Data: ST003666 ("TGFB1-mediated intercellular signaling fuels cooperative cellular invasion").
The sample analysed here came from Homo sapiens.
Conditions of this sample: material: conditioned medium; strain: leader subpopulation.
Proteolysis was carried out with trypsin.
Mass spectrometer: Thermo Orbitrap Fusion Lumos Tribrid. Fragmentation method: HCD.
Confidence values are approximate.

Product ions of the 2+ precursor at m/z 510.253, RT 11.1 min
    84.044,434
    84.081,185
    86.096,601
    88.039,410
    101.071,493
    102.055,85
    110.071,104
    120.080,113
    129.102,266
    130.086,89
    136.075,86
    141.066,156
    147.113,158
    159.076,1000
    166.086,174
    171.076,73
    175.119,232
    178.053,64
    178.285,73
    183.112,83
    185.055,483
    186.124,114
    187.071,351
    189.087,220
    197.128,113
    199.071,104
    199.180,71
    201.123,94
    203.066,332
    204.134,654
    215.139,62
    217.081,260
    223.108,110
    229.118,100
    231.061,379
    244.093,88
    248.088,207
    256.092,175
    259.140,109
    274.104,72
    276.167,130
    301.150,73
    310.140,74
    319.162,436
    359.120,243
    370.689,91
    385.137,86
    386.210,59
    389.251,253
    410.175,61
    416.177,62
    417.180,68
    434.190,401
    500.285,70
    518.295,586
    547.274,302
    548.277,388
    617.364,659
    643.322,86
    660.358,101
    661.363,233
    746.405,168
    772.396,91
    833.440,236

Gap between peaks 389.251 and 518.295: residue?
Spacing 129.044 -> glutamate (E), residue mass 129.043.

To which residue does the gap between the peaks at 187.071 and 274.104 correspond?
Gap 87.033: serine (S), residue mass 87.032.

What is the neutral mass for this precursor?
In daltons, 1018.491, from (m/z − 1.00728) × 2.

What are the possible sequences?
  DASEVELTR, 99%

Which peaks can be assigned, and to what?
84.04	imm(E-H2O)
86.10	imm(L/I)
88.04	a1
102.06	imm(E)
159.08	a2
175.12	y1
187.07	b2
256.09	b3-H2O
259.14	y2-NH3
274.10	b3
276.17	y2
385.14	b4-H2O
389.25	y3
500.29	y4-H2O
518.30	y4
617.36	y5
746.41	y6
833.44	y7